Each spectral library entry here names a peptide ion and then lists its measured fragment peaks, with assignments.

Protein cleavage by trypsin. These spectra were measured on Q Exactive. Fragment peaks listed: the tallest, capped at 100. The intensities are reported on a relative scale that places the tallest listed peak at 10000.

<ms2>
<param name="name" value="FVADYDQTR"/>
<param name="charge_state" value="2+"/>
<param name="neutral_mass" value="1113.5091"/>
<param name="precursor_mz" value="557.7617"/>
<mz>110.072 115.087 120.081 129.102 130.086 136.076 141.066 143.118 158.092 171.150 175.119 199.145 214.119 215.139 219.149 230.114 247.143 404.224 519.253 682.315 689.351 797.339 817.410 868.378 870.372 916.473 967.452</mz>
<intensity>214 215 10000 1592 210 803 188 219 308 315 1716 356 247 277 7407 840 1735 2355 422 4060 324 2286 240 7788 294 370 818</intensity>
<assignment>"" "" "F immonium" "" "" "Y immonium" "" "" "y1-NH3" "" "y1" "" "" "" "a2" "QT internal" "b2" "y3" "y4" "y5" "" "y6" "" "y7" "" "" "y8"</assignment>
</ms2>
Reliability: secure, 99%

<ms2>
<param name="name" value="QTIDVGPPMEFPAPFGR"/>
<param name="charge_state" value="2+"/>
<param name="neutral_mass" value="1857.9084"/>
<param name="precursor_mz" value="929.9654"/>
<mz>120.081 127.039 127.087 136.076 140.071 145.049 155.081 157.049 159.077 169.049 175.119 183.113 184.108 185.092 187.057 187.107 187.144 194.092 195.078 195.113 197.128 199.108 201.124 202.083 202.118 203.066 205.071 212.103 213.087 215.102 215.138 217.135 220.093 221.129 227.102 228.134 229.072 229.118 230.113 232.141 243.135 245.077 247.082 259.092 280.165 298.177 307.176 308.160 312.155 315.166 316.152 325.187 326.171 330.166 356.147 358.147 374.117 395.193 413.205 416.230 426.197 440.214 441.200 455.195 458.224 459.235 476.261 485.186 487.200 539.281 547.294 574.273 596.307 602.262 613.243 623.308 624.303 627.329 644.352 659.288 726.328 770.344 774.399 791.420 841.353 846.516 920.462 931.575 1003.556 1051.500 1099.434 1148.556 1228.589 1245.611 1285.613 1302.632 1401.698 1516.729 1629.790 1630.805</mz>
<intensity>743 5381 760 889 1202 1355 818 797 1580 2598 890 669 1299 1776 2878 1124 930 1198 615 568 676 634 696 1187 1064 2140 2245 4670 1205 828 1058 604 1608 724 1598 1434 1788 2615 3171 986 576 952 958 857 1022 704 1287 2418 566 714 781 2108 1431 1764 1644 845 748 1813 936 775 833 6611 4070 1660 1755 1799 4407 1201 739 1076 747 720 986 1182 1171 3477 729 847 7285 670 689 570 550 5405 968 631 1501 651 775 1165 837 2988 653 6675 891 10000 2017 1549 575 634</intensity>
<assignment>"F immonium" "" "GP-CO internal" "" "" "" "GP internal" "" "" "" "y1" "" "" "" "" "DV-CO internal" "TI-CO internal" "" "" "PP internal" "TI-H2O internal" "" "ID-CO internal" "" "a2" "" "" "b2-H2O" "b2-NH3" "DV internal" "TI internal" "" "" "" "" "" "" "ID internal" "b2" "y2" "" "" "" "" "" "" "" "" "TID-H2O internal" "" "" "b3-H2O" "b3-NH3" "TID internal" "" "" "" "" "" "" "" "b4-H2O" "b4-NH3" "PPME internal" "b4" "y4-NH3" "y4" "" "" "b5-H2O" "y5" "" "b6-H2O" "PPMEF internal" "" "y11²⁺" "" "y6-NH3" "y6" "" "" "" "y7-NH3" "y7" "" "" "y8" "" "" "y9" "" "y10" "y11-NH3" "y11" "y12-NH3" "y12" "y13" "y14" "" ""</assignment>
</ms2>
Reliability: secure, 99%

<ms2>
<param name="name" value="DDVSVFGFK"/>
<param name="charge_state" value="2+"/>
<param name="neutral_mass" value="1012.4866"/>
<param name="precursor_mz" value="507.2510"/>
<mz>120.081 126.092 127.086 129.066 129.102 130.050 130.086 136.076 138.092 141.066 141.102 143.045 143.118 147.113 155.082 159.076 159.113 166.086 167.045 169.098 171.149 175.119 177.102 183.113 183.149 185.056 185.092 185.165 186.123 187.075 187.108 189.088 195.112 197.129 199.143 199.179 199.625 200.140 201.124 203.066 205.098 211.144 213.087 213.159 215.104 215.141 217.082 218.547 219.148 221.129 227.103 227.175 228.134 229.118 229.155 231.061 233.165 243.132 245.076 247.145 260.196 261.160 266.113 268.166 276.170 284.124 289.155 294.181 302.136 304.164 316.164 324.159 326.206 326.245 327.203 330.129 331.876 332.161 334.180 337.544 345.201 351.202 352.162 363.204 373.187 381.136 391.198 399.152 423.238 444.291 495.646 495.983 498.271 510.272 520.254 559.319 569.377 597.340 684.371 783.439</mz>
<intensity>10000 732 345 334 4373 428 1669 898 458 752 480 479 331 3245 389 1036 1578 1152 544 681 463 502 809 444 787 7520 551 884 421 797 3494 330 1113 506 352 447 370 507 989 4719 1100 396 461 765 681 458 468 428 378 338 387 390 615 711 926 5913 402 551 368 577 420 753 612 990 719 1209 747 3096 385 737 582 740 1061 379 329 453 402 448 422 337 499 5176 383 334 1014 465 1158 877 334 392 585 591 6431 475 393 439 736 1683 5977 1489</intensity>
<assignment>"F immonium" "" "" "" "y1-H2O" "" "y1-NH3" "" "" "" "" "" "" "y1" "" "" "VS-CO internal" "" "" "VS-H2O internal" "" "" "FG-CO internal" "" "" "" "" "" "" "" "VS internal" "" "" "" "" "" "" "" "" "a2" "FG internal" "" "" "" "DV internal" "" "" "" "VF-CO internal" "" "" "" "" "" "" "b2" "" "" "" "VF internal" "" "" "" "" "y2-H2O" "" "" "y2" "a3" "VFG internal" "" "" "" "" "" "b3" "" "" "y3-NH3" "" "" "y3" "" "" "" "" "SVFG internal" "b4-H2O" "" "" "" "" "y4" "" "" "" "" "y5" "y6" "y7"</assignment>
</ms2>
Reliability: secure, 99%